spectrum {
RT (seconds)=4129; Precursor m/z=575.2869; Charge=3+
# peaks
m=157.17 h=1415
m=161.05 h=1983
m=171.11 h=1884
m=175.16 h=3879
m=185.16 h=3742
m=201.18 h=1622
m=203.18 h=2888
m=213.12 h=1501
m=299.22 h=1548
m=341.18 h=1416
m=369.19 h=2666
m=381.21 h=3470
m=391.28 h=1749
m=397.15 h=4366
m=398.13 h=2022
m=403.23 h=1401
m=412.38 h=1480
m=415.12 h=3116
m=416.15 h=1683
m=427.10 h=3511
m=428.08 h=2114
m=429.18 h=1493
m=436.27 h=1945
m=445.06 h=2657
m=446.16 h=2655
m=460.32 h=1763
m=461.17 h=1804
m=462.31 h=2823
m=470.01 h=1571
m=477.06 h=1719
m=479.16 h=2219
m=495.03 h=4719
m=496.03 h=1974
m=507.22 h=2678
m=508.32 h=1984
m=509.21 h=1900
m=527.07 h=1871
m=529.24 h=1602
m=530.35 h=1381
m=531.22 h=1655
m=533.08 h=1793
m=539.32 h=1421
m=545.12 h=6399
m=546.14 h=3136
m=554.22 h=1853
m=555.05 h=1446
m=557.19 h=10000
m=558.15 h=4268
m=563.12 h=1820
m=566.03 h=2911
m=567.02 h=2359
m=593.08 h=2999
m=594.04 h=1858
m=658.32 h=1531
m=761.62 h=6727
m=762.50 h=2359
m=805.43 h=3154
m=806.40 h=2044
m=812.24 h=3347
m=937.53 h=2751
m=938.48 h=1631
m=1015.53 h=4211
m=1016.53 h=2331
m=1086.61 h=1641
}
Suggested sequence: no confident match
Observed mass: 1722.839 Da

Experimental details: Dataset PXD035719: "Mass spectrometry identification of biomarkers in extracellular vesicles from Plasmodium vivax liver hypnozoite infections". The proteins were cleaved with trypsin. The spectra come from Orbitrap Fusion Lumos, and fragmentation was by HCD. Fragment tolerance: 0.5 m/z.